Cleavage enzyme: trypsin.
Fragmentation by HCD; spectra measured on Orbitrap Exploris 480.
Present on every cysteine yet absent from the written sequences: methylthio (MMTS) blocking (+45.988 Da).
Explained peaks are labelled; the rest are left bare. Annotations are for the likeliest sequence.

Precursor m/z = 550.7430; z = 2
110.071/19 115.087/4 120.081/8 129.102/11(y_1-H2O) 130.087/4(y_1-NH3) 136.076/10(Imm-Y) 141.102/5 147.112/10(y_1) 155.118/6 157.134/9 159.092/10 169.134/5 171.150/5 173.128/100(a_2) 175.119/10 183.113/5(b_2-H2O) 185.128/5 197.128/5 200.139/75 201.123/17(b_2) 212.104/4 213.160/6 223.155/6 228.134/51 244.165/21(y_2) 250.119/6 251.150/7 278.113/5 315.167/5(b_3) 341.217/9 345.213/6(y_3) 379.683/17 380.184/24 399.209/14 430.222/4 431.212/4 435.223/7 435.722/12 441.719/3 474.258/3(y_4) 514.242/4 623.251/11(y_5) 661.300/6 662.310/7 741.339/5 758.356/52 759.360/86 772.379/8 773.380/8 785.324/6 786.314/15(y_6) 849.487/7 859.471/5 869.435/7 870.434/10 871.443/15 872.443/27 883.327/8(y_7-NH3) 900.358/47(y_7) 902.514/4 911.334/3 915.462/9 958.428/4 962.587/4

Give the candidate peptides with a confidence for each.
#1 SINYCETPK 0.99

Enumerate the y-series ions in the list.
y1, y2, y3, y4, y5, y6 and y7.